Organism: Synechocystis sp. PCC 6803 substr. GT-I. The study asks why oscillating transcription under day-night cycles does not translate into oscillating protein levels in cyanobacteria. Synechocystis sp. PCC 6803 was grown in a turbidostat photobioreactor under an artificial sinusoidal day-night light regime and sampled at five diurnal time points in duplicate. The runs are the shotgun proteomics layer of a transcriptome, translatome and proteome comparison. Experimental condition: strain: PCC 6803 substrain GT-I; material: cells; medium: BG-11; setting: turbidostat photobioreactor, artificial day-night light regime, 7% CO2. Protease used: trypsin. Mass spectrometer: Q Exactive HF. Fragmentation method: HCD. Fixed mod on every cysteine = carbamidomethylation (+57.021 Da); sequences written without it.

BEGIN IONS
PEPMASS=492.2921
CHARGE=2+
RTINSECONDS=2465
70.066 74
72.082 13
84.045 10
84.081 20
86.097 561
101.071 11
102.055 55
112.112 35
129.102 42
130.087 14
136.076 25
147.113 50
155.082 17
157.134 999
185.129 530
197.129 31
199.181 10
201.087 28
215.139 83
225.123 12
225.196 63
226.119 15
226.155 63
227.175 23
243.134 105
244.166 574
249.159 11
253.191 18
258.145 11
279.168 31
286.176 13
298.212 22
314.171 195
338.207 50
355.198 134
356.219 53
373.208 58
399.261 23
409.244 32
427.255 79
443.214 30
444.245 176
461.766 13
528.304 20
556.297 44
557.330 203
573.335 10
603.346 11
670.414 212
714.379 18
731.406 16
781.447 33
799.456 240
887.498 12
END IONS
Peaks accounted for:
- y1, 147.11
- y2, 244.17
- y3, 373.21
- y4, 444.25
- y5, 557.33
- y5^2+, 279.17
- y6, 670.41
- y7, 799.46
- b2, 185.13
- b3, 314.17
- b4, 427.26
- y1-H2O, 129.10
- y1-NH3, 130.09
- y2-H2O, 226.16
- y3-H2O, 355.20
- y7-H2O, 781.45
- b4-H2O, 409.24
- a2, 157.13
- a3, 286.18
- a4, 399.26
- int. LL-CO, 199.18
- int. AE, 201.09
- int. LE-CO, 215.14
- int. LE-H2O, 225.12
- int. LL, 227.18
- int. LE, 243.13
- int. LLA, 298.21
- int. LEL-H2O, 338.21
- int. LEL, 356.22
- Imm-P, 70.07
- Imm-E-H2O, 84.05
- Imm-K-NH3, 84.08
- Imm-L/I, 86.10
- Imm-E, 102.06
Best match: ALELLAEPK
Conf.: 0.99
Other contenders: n/a
Mass error: -0.3 ppm
Protein's organism: Synechocystis sp.